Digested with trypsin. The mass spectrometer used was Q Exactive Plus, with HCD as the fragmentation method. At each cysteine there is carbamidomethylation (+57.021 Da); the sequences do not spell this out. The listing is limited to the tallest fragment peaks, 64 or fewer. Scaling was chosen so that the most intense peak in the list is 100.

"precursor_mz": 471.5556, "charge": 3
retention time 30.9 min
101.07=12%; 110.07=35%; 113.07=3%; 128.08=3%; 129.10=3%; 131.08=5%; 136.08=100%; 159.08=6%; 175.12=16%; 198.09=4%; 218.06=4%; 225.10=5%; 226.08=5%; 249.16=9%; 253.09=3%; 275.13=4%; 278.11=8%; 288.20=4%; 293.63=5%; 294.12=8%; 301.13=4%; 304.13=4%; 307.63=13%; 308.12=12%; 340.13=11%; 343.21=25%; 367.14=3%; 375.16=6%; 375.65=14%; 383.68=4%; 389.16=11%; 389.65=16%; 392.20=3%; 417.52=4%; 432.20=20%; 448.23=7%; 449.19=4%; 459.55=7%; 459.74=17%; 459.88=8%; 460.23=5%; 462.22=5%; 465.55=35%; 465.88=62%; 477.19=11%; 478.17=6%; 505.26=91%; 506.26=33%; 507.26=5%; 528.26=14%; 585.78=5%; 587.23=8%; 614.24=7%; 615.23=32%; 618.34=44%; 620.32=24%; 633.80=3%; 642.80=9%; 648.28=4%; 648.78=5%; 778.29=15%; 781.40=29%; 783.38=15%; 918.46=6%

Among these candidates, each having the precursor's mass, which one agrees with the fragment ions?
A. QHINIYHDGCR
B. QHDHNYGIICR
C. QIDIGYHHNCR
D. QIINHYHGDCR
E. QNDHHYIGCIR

Option E, QNDHHYIGCIR. Matching b and y ions: 2 for A, 5 for B, 5 for C, 2 for D and 11 for E.

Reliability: confident
Peak identities: {"136.08": "immonium Y", "505.26": "y4", "465.88": "precursor-NH3^3", "618.34": "y5", "110.07": "immonium H", "465.55": "precursor-H2O^3", "615.23": "b5-NH3", "781.40": "y6", "459.74": "y7^2", "175.12": "y1", "389.65": "b6-NH3^2", "778.29": "b6-NH3", "528.26": "y8^2", "307.63": "b5-H2O^2", "101.07": "a1", "308.12": "b5-NH3^2", "340.13": "b3-H2O", "477.19": "b4-H2O", "389.16": "b6-H2O^2", "642.80": "y10^2", "448.23": "y3", "614.24": "b5-H2O", "478.17": "b4-NH3", "918.46": "y7", "585.78": "y9^2", "226.08": "b2-NH3", "225.10": "b2-H2O", "275.13": "int. HH", "288.20": "y2", "218.06": "int. GC", "301.13": "int. HY", "367.14": "int. NDH", "633.80": "y10-H2O^2", "253.09": "int. DH"}